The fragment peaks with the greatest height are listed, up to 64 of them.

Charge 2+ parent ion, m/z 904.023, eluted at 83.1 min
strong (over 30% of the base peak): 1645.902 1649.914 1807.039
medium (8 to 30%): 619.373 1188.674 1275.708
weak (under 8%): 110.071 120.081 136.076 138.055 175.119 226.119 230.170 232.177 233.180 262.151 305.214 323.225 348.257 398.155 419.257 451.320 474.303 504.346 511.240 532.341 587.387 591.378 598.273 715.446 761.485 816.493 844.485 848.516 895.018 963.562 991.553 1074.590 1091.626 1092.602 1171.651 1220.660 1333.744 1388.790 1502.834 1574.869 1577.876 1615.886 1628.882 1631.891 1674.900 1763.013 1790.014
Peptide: (tmtpro)-NLSPQFTQLLVSR, 99%
PTMs: a TMTpro tag on the N-terminus
Elemental formula: C75[13C]7H136N20[15N]2O23
Monoisotopic mass: 1806.0324 Da
Protein match: Peflin (Pef1, Q641Z8)
Protein positions: 215-227
Taxon: Rattus norvegicus
Neutral mass: 1806.031 Da
Peptide ends: one end was not made by the enzyme
Order not shown by the fragments: L10-V11
Explained peaks: [(175.12, "y1"), (262.15, "y2"), (474.30, "y4"), (587.39, "y5"), (715.45, "y6"), (816.49, "y7"), (963.56, "y8"), (1091.63, "y9"), (1188.67, "y10"), (1275.71, "y11"), (1388.79, "y12"), (419.26, "b1"), (532.34, "b2"), (619.37, "b3"), (844.49, "b5"), (991.55, "b6"), (1092.60, "b7"), (1220.66, "b8"), (1333.74, "b9"), (1171.65, "y10-NH3"), (1074.59, "b7-H2O"), (504.35, "a2"), (591.38, "a3"), (895.02, "precursor-H2O²⁺"), (1807.04, "precursor"), (120.08, "immonium F"), (305.21, "intact tag")]

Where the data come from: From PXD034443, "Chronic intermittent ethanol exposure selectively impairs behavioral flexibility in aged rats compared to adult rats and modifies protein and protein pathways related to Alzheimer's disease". Sample organism: Rattus norvegicus. Sample conditions: material: hippocampus; time: aged (70 weeks old at start); tmt mix: ethanol gavage and water gavage rats; fraction: 16. Protease for the digest: trypsin. The spectra were recorded on Q Exactive HF.